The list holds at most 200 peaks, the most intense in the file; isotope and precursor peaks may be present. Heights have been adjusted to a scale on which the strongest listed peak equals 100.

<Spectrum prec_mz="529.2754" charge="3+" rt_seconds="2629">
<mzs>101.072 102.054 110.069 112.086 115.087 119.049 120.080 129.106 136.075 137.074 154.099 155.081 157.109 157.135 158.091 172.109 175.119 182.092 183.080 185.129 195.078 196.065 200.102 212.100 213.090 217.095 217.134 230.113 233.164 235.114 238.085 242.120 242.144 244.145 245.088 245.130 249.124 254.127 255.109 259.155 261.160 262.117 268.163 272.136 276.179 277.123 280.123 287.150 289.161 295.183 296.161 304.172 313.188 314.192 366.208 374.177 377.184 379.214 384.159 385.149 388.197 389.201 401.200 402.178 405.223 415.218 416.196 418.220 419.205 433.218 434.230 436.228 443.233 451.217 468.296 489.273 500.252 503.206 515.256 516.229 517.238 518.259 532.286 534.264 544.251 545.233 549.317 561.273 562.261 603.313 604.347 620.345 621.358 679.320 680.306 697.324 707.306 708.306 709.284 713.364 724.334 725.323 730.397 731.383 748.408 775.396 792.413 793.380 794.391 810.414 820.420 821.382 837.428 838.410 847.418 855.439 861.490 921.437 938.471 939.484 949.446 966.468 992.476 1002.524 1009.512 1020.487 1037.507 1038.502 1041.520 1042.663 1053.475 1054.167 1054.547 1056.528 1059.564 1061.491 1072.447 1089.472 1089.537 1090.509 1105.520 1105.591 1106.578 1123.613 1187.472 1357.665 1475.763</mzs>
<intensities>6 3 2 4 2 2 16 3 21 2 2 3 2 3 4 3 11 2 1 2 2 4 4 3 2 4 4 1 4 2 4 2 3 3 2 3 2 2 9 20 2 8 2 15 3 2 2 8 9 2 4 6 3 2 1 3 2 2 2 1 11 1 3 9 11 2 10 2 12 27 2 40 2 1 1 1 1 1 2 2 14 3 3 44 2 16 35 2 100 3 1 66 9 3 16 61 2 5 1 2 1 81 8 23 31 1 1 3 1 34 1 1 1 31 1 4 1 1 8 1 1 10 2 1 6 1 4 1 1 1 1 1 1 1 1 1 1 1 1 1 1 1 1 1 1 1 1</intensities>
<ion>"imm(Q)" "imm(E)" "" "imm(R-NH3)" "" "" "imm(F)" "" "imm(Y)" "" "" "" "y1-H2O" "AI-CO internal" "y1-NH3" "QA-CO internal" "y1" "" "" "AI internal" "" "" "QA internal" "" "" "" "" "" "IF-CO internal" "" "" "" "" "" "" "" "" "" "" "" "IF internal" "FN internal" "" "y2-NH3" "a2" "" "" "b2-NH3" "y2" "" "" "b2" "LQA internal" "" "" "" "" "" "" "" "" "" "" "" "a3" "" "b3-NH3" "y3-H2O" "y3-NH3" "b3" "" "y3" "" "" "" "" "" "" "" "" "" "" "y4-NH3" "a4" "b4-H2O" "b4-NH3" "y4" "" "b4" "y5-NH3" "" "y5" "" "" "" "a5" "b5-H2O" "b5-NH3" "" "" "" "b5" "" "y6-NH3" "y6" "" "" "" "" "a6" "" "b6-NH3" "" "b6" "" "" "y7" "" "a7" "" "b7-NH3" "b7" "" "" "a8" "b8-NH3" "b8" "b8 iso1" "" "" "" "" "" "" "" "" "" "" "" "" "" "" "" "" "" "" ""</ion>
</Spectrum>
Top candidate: RFEEYLQAIFNR
How sure: 99%
Other possibilities: none
Molecular formula: C73H108N20O20
Calculated monoisotopic mass: 1584.8049 Da
Error: -0.3 ppm
Share of listed intensity explained: 77%
Bond coverage: 10 of 11
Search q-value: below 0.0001
Source protein: Unconventional myosin-Id (MYO1D, G1SVB5)
Neutral mass: 1584.804 Da

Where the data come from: Sample origin: Oryctolagus cuniculus cuniculus. Sample conditions: strain: paternal line R; material: spermatozoa. Cleavage enzyme: trypsin. Acquired on TripleTOF 5600.